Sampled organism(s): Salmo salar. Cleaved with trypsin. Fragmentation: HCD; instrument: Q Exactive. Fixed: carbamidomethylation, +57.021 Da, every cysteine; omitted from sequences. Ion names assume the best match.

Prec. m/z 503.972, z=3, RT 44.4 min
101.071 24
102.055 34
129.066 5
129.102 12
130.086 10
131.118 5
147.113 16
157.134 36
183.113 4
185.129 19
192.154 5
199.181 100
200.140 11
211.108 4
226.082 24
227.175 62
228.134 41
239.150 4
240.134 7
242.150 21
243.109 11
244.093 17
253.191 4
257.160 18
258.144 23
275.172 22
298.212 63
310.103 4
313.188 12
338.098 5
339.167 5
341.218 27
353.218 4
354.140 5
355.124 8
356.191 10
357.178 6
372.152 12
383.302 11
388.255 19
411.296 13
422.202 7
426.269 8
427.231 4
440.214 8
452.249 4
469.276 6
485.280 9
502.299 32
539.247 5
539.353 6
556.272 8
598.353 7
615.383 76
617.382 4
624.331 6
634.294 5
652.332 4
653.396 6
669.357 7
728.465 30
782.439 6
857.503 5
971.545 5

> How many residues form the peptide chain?
It contains 13 residues.

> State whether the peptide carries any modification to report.
No, nothing to report.

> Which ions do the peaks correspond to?
147.113 (y1+ +K); 275.172 (y2+ +Q); 388.255 (y3+ +L); 502.299 (y4+ +N); 615.383 (y5+ +L); 728.465 (y6+ +I); 857.503 (y7+ +E); 971.545 (y8+ +N); 227.175 (b2+ +II); 298.212 (b3+ +A); 411.296 (b4+ +I); 539.353 (b5+ +Q); 653.396 (b6+ +N); 782.439 (b7+ +E); 129.102 (y1-H2O+); 130.086 (y1-NH3+); 257.160 (y2-H2O+); 258.144 (y2-NH3+); 598.353 (y5-NH3+); 199.181 (a2+); 383.302 (a4+); 157.134 (IA-CO internal); 185.129 (IA internal); 200.140 (LN-CO internal); 226.082 (NE-H2O internal); 228.134 (LN internal); 242.150 (IQ internal); 243.109 (QN internal); 244.093 (NE internal); 313.188 (AIQ internal); 339.167 (NEI-H2O internal); 341.218 (ILN internal); 354.140 (QNE-H2O internal); 356.191 (IQN internal); 357.178 (NEI internal); 372.152 (QNE internal); 426.269 (IAIQ internal); 427.231 (AIQN internal); 469.276 (LNLQ internal); 101.071 (Q immonium); 102.055 (E immonium)

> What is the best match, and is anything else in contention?
IIAIQNEILNLQK (confident)

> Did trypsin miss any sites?
Zero.

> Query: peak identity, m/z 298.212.
m/z 298.212, ion b3+, the first 3 residues (IIA), charge 1+.